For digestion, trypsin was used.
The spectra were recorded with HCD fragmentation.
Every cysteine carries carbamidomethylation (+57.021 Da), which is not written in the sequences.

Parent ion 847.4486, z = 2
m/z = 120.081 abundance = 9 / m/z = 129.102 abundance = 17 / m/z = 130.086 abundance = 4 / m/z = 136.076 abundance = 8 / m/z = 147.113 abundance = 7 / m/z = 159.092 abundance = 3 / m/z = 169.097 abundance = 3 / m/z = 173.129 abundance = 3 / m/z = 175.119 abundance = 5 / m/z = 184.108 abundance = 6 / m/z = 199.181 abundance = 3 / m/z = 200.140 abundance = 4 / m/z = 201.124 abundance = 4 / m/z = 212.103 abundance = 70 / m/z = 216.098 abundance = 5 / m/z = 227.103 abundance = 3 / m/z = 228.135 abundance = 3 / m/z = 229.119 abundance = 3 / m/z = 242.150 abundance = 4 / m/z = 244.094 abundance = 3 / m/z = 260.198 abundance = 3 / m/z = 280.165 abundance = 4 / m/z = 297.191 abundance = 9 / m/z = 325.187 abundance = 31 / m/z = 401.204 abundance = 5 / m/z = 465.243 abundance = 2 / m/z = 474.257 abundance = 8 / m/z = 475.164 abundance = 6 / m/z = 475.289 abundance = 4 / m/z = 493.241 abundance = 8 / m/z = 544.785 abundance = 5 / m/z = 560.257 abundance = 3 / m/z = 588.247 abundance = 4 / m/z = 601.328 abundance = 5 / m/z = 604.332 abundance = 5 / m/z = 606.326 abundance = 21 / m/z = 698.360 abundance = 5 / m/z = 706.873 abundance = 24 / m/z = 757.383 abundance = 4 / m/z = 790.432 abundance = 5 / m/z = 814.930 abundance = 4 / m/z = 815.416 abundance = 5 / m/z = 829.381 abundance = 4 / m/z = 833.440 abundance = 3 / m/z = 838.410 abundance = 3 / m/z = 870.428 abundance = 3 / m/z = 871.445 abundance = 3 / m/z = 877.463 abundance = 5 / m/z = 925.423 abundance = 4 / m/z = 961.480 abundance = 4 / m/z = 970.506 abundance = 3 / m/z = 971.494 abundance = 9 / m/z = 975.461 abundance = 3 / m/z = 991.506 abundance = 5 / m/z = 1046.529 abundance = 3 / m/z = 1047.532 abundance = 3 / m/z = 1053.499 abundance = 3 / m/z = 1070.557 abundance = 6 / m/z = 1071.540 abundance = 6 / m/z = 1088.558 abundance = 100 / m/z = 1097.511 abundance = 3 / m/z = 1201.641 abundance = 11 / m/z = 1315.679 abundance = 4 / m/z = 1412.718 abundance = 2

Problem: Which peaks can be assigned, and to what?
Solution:
| m/z | ion |
|---|---|
| 147.113 | y1 +K |
| 260.198 | y2 +L |
| 475.289 | y4 +NT |
| 604.332 | y5 +E |
| 790.432 | y7 +SV |
| 877.463 | y8 +S |
| 991.506 | y9 +N |
| 1088.558 | y10 +P |
| 544.785 | y10++ |
| 1201.641 | y11 +L |
| 601.328 | y11++ |
| 1315.679 | y12 +N |
| 706.873 | y13++ +P |
| 493.241 | b5 |
| 606.326 | b6 +L |
| 129.102 | y1-H2O |
| 130.086 | y1-NH3 |
| 1070.557 | y10-H2O |
| 1071.540 | y10-NH3 |
| 698.360 | y13-NH3++ |
| 465.243 | a5 |
| 184.108 | int. PN-CO |
| 200.140 | int. NL-CO |
| 201.124 | int. VE-CO |
| 212.103 | int. PN |
| 216.098 | int. NT |
| 228.135 | int. NL |
| 229.119 | int. VE |
| 244.094 | int. EN |
| 325.187 | int. PNL |

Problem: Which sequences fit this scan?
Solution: [Gln->pyro-Glu]-QAVPNLPNSSVENTLK
Conf.: 0.90

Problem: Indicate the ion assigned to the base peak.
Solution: It is y10 at m/z 1088.558: the last 10 residues (PNSSVENTLK), charge 1+.

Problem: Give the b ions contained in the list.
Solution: b5 and b6.